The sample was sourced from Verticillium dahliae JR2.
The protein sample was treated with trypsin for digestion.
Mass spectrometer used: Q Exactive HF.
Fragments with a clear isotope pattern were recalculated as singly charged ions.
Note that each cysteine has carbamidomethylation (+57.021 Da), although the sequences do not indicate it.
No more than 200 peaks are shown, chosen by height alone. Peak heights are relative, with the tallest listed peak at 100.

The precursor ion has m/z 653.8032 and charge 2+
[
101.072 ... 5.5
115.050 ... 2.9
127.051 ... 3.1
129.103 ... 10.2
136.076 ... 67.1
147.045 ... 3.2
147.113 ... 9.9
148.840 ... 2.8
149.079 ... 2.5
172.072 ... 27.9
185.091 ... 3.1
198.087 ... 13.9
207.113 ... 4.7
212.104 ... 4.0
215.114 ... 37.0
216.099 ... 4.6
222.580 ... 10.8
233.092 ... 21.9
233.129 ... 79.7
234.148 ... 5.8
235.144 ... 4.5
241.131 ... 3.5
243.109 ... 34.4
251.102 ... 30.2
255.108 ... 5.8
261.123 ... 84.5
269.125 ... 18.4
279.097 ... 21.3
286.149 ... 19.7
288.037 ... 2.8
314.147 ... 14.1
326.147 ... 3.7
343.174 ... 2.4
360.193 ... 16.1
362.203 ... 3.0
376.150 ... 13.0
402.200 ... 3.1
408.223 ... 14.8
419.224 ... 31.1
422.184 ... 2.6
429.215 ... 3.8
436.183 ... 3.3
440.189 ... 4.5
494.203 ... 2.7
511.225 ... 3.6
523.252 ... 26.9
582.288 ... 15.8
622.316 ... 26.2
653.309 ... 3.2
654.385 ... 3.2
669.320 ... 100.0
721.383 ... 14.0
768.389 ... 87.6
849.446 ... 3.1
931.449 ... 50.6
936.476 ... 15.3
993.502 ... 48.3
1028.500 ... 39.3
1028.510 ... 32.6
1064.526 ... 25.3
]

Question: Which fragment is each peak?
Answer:
- y1, 147.113
- y2, 234.148
- y3, 362.203
- y4, 419.224
- y5, 582.288
- y6, 669.320
- y7, 768.389
- y8, 931.449
- y9, 1028.500
- b2, 279.097
- b3, 376.150
- y1-H2O, 129.103
- y4-NH3, 402.200
- a2, 251.102
- internal-QS-H2O, 198.087
- internal-QS, 216.099
- internal-PY-CO, 233.129
- internal-PY, 261.123
- internal-PYV, 360.193
- internal-SYGQ, 436.183
- Q immonium, 101.072
- Y immonium, 136.076

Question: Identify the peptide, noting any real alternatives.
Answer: YDPYVSYGQSK
Match probability: 0.99

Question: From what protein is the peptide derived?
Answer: WW domain-containing oxidoreductase (BJF96_g8379, A0AA44WFS7), residues 195 to 205; number of other genes with the same peptide: 1.